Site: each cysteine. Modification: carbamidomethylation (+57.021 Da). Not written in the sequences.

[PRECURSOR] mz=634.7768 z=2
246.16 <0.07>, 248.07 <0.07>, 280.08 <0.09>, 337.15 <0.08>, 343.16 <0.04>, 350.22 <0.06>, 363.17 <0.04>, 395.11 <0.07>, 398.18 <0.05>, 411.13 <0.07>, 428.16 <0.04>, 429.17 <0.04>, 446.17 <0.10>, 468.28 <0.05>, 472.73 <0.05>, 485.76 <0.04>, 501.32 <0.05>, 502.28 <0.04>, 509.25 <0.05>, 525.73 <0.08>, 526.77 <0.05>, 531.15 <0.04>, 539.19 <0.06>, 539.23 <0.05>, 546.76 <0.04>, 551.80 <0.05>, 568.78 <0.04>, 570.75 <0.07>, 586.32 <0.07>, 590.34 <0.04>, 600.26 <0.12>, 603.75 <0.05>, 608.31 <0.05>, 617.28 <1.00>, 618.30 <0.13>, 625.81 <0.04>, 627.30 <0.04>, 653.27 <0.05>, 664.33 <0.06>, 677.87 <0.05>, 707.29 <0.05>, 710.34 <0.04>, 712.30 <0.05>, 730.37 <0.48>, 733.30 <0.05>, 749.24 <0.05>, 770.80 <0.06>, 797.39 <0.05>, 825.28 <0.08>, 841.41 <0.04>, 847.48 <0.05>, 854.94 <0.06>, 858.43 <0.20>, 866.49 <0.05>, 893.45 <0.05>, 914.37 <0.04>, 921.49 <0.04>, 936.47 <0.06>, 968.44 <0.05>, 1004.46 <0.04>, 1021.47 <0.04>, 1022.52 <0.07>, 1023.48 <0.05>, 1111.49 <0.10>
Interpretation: SCYQLPCNAR (99%)
Monoisotopic mass: 1267.5438 Da; Precursor mass error: -3.7 ppm; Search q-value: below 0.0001; Stretches of unproven order: S1-C2, P6-N8, A9-R10
Identified fragments:
ion	m/z
y2	246.16
b2	248.07
b3	411.13
b4	539.19
y5-NH3	600.26
y5	617.28
y6	730.37
y7-NH3	841.41
y7	858.43
y8-NH3	1004.46
y8	1021.47

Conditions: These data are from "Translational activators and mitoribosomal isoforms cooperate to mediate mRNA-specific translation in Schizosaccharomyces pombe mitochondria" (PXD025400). Organism: Schizosaccharomyces pombe 927. Conditions of this sample: material: mitochondria; extract: anti-cMyc immunoprecipitate. Proteolysis: trypsin. Source instrument: timsTOF Pro.